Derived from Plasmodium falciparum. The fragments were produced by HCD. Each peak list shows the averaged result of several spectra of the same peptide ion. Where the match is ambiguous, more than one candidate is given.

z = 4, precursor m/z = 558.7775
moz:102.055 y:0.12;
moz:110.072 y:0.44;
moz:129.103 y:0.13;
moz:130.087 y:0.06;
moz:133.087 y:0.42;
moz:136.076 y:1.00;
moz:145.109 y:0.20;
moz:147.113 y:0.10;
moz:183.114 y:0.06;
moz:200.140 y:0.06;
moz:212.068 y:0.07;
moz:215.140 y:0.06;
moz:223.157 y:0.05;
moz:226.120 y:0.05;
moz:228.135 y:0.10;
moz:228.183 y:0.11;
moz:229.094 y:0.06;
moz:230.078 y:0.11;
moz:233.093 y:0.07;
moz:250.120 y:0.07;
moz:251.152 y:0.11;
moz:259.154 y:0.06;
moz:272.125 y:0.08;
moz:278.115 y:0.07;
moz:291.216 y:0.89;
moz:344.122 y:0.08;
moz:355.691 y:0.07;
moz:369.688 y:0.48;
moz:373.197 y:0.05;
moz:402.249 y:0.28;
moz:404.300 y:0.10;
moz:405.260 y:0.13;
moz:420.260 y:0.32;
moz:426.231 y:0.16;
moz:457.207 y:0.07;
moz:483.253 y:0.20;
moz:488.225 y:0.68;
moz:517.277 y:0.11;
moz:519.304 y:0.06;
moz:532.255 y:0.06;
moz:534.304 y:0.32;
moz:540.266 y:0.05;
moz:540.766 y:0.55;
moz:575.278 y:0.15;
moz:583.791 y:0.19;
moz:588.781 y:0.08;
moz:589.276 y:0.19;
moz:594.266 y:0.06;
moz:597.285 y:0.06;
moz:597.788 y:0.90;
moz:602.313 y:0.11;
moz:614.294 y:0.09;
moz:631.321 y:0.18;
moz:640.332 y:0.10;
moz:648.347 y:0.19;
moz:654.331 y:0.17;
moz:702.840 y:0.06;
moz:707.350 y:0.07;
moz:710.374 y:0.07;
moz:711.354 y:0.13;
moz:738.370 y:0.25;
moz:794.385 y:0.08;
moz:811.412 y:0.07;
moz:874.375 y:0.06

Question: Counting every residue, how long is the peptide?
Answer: It has 16 residues.

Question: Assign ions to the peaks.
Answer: 102.055 [imm E], 110.072 [imm H], 136.076 [imm Y], 145.109 [intact tag], 200.140 [internal-LN-CO], 223.157 [internal-IH-CO], 228.135 [internal-LN], 229.094 [internal-NN], 230.078 [internal-ND], 250.120 [internal-NY-CO], 251.152 [internal-IH], 259.154 [b1], 278.115 [internal-NY], 291.216 [y1], 344.122 [internal-NDN], 369.688 [b5++], 373.197 [b2], 402.249 [y2-H2O], 420.260 [y2], 426.231 [b6++], 457.207 [internal-LNDN], 483.253 [b7++], 488.225 [b3], 517.277 [y3-NH3], 532.255 [b8-NH3++], 534.304 [y3], 540.766 [b8++], 588.781 [b9-H2O++], 589.276 [b9-NH3++], 597.788 [b9++], 631.321 [y4-NH3], 648.347 [y4], 654.331 [b10++], 702.840 [b11-NH3++], 710.374 [a5], 711.354 [b11++], 738.370 [b5], 794.385 [y5-NH3], 811.412 [y5]

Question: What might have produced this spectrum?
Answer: (+144.10)-NNDIHLNDNINYNNEK(+144.10) - confident

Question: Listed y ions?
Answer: y1, y2, y3, y4 and y5.

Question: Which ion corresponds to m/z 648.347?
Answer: Assignment for m/z 648.347: y4, i.e. the last 4 residues (NNEK), charge 1+.

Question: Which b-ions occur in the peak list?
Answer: b1, b2, b3, b5, b6, b7, b8, b9, b10 and b11.